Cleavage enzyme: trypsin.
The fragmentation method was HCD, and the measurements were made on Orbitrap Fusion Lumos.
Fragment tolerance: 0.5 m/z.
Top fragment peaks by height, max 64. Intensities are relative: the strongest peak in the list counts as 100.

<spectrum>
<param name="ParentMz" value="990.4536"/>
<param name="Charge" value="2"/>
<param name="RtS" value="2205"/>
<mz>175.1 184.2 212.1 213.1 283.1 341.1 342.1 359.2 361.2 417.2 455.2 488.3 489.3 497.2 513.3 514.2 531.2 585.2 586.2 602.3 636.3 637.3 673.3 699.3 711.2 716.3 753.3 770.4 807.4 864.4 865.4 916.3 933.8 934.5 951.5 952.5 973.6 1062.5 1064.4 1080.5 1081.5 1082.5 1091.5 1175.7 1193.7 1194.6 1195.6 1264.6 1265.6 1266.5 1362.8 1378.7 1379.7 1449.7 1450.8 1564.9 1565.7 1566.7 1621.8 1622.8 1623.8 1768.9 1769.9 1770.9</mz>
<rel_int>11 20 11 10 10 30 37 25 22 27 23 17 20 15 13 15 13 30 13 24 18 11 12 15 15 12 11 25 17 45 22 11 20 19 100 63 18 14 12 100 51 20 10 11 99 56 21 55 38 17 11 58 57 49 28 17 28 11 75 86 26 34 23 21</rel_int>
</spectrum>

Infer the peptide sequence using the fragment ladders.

Neutral mass 1978.893 Da (precursor m/z 990.4536, 2+).

Reading the y ions from the C-terminus, with water plus a proton (19.018) as the start:
y1 175.1: +156.1 = R
y2 361.2: +186.1 = W
y3 489.3: +128.1 = K/Q
y4 636.3: +147.0 = F
y6 807.4: +171.1 = a mass that would fit G + N
y7 864.4: +57.0 = G
y8 951.5: +87.1 = S
y9 1080.5: +129.0 = E
y10 1193.7: +113.2 = L/I
y11 1264.6: +70.9 = A
y12 1378.7: +114.1 = N
y13 1449.7: +71.0 = A
y14 1564.9: +115.2 = D
y15 1621.8: +56.9 = G
y16 1768.9: +147.1 = F
Taking the last y ion from MH+ leaves 211.0 = a mass that would fit N + P

Here is the b series, read from the N-terminus and starting from a proton (1.007):
b2 212.1: +211.1 = a mass that would fit N + P
b3 359.2: +147.1 = F
b5 531.2: +172.0 = a mass that would fit A + T, or D + G
b6 602.3: +71.1 = A
b7 716.3: +114.0 = N

These steps get as far as <gap 211.1>FGDANALESG<gap 171.1>F(K/Q)WR, leaving the gaps open. L = Leu or Ile.

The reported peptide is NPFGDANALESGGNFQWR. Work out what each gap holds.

- NP: calculated 211.096, observed 211.1
- GN: calculated 171.064, observed 171.1
Whole peptide: calculated 1978.892 Da, measured 1978.893.

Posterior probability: 99%
Fragment annotation: [(1080.5, "y9"), (951.5, "y8"), (1193.7, "y10"), (1622.8, "y15 M+1"), (1621.8, "y15"), (952.5, "y8 M+1"), (1378.7, "y12"), (1379.7, "y12 M+1"), (1194.6, "y10 M+1"), (1264.6, "y11"), (1081.5, "y9 M+1"), (1449.7, "y13"), (864.4, "y7"), (1265.6, "y11 M+1"), (342.1, "b3-17"), (1768.9, "y16"), (341.1, "b3-18"), (585.2, "b6-17"), (1450.8, "y13 M+1"), (770.4, "b8-17"), (359.2, "b3"), (602.3, "b6"), (1769.9, "y16 M+1"), (361.2, "y2"), (865.4, "y7 M+1"), (184.2, "a2"), (489.3, "y3"), (933.8, "y17^2+"), (934.5, "y8-17"), (636.3, "y4"), (807.4, "y6"), (1564.9, "y14"), (699.3, "b7-17"), (514.2, "b5-17"), (1062.5, "y9-18"), (513.3, "b5-18"), (586.2, "b6-17 M+1"), (531.2, "b5"), (716.3, "b7"), (175.1, "y1"), (212.1, "b2")]